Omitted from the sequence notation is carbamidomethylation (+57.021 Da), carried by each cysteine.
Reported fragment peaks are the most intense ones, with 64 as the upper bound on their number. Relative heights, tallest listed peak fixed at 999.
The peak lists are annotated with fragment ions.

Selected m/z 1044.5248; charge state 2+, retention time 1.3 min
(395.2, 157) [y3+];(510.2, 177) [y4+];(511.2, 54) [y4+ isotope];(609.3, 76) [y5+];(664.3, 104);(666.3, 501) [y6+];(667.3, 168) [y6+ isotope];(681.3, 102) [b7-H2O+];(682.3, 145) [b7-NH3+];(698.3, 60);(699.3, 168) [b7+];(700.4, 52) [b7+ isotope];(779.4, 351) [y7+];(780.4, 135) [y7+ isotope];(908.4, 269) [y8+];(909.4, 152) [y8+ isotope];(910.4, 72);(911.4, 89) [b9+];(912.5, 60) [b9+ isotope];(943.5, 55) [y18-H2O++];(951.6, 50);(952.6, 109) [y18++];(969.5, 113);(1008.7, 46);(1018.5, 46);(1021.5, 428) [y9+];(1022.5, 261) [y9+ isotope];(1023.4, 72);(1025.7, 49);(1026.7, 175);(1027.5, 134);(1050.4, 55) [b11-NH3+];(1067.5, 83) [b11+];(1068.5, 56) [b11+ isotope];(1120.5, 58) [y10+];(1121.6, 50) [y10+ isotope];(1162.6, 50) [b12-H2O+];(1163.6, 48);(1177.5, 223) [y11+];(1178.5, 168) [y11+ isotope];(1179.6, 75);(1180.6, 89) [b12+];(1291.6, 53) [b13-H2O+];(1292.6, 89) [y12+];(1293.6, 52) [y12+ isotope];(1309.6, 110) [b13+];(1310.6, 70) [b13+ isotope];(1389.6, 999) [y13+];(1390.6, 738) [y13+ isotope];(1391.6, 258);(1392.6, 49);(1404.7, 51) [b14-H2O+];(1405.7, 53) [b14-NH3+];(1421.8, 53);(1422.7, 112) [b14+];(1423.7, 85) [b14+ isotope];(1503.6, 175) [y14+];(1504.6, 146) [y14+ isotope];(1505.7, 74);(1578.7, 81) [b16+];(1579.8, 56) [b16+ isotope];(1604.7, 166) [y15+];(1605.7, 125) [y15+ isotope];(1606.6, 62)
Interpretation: LAGLQ(deam)TNPDGVLELGVDYGR
Reliability: 0.60
Also possible: LAGLQTN(deam)PDGVLELGVDYGR (0.35)
Same sequence; the site is what is uncertain.
Neutral mass: 2087.035 Da

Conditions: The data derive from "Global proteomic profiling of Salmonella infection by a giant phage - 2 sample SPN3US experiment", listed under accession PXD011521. Cells pelleted and boiled in SDS buffer; SDS-PAGE with six gel slices per lane; TCEP reduction, iodoacetamide alkylation, trypsin digestion; label-free HPLC-ESI-MS/MS on an LTQ Orbitrap Velos Pro. The proteins underwent trypsin digestion. The measurements were made on LTQ Orbitrap Velos. Fragment masses are of low resolution, good to about 0.5 m/z.